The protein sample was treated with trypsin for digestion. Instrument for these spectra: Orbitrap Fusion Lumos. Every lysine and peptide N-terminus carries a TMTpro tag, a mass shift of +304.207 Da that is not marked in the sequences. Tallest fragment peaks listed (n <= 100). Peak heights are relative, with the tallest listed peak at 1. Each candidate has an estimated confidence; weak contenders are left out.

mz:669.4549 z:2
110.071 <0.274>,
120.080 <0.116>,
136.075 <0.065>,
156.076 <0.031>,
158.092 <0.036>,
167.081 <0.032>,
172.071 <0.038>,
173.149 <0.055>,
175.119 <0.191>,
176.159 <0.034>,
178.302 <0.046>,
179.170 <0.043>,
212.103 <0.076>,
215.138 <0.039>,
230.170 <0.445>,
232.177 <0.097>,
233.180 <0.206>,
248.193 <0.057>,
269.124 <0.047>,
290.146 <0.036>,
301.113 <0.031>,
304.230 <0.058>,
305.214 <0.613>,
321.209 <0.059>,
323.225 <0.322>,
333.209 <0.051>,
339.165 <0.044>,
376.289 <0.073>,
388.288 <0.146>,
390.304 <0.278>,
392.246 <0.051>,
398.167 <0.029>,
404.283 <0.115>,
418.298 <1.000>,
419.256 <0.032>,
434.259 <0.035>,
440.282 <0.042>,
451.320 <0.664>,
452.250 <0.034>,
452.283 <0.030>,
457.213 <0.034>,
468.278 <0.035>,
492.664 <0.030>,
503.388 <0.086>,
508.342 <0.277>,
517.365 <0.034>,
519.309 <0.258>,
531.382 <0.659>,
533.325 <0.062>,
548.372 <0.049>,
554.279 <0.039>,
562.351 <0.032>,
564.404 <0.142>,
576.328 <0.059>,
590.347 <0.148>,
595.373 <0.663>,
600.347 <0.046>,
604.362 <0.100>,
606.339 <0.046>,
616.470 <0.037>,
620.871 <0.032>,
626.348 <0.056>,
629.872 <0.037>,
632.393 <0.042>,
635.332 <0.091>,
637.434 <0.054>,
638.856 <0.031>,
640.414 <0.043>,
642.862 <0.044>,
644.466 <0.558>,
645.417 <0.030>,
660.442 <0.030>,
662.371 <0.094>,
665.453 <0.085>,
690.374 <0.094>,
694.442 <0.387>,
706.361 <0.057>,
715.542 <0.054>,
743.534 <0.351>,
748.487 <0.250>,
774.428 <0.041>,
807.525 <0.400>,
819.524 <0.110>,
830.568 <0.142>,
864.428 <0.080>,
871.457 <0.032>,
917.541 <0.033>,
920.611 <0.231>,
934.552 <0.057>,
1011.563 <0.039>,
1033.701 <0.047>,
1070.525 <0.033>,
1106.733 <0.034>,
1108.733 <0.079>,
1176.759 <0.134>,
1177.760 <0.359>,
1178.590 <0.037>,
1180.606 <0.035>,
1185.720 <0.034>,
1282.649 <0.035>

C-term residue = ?
K = lysine.

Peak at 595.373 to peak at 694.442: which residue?
Peak-to-peak difference 99.069; matches valine (V), residue mass 99.068.

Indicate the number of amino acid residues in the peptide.
Length: 7 residues.

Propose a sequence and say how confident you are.
LILVSGK, 99%

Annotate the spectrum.
305.214 (cleaved tag); 390.304 (a1); 418.298 (b1); 451.320 (y1); 503.388 (a2); 508.342 (y2); 531.382 (b2); 595.373 (y3); 616.470 (a3); 644.466 (b3); 660.442 (precursor-H2O²⁺); 694.442 (y4); 715.542 (a4); 743.534 (b4); 807.525 (y5); 830.568 (b5); 920.611 (y6)

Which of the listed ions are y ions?
y1, y2, y3, y4, y5 and y6.

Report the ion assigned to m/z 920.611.
The identity of the m/z 920.611 peak is y6: the last 6 residues (ILVSGK), charge 1+.

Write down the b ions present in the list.
b1, b2, b3, b4 and b5.